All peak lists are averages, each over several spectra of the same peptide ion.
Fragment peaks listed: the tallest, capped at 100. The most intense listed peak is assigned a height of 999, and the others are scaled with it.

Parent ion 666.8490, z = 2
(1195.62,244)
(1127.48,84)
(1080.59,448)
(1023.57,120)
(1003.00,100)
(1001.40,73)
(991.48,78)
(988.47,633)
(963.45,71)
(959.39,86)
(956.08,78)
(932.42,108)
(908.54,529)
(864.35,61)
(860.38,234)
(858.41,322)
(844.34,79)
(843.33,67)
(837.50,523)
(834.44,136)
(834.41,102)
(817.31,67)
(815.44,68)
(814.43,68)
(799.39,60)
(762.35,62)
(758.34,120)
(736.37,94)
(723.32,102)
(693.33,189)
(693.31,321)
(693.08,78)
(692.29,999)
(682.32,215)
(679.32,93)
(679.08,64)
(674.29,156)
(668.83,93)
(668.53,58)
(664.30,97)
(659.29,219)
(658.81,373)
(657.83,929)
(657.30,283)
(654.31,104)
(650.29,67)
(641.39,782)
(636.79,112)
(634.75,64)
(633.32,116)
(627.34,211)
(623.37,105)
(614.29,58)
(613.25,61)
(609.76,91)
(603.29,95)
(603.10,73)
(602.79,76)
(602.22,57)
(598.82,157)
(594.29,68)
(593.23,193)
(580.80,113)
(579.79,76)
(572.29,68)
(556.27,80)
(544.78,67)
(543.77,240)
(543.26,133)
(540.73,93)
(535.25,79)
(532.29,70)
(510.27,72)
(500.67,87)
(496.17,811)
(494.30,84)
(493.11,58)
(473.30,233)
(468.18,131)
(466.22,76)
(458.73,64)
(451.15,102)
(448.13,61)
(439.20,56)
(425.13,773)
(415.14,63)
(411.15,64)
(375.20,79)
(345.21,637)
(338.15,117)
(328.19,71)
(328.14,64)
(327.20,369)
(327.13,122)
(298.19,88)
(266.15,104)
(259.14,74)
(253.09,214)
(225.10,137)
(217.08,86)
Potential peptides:
1. HDGDAPVPAKPTK [99%]
Monoisotopic mass: 1331.6834 Da; Share of listed intensity explained: 55%; Bonds covered: 10 of 12; Order not shown by the fragments: P8-A9, T12-K13
Fragment annotation: 225.10 a2 | 253.09 b2 | 327.20 y3-H2O | 345.21 y3 | 425.13 b4 | 468.18 a5 | 473.30 y4 | 496.17 b5 | 532.29 y11-NH3++ | 543.26 b11++ | 593.23 b6 | 623.37 y6-H2O | 641.39 y6 | 657.83 precursor-H2O++ | 664.30 a7 | 674.29 b7-H2O | 692.29 b7 | 837.50 y8 | 860.38 b9 | 908.54 y9 | 988.47 b10 | 1023.57 y10 | 1080.59 y11 | 1195.62 y12

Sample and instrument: The specimen is from Zea mays. Frag. method: CID.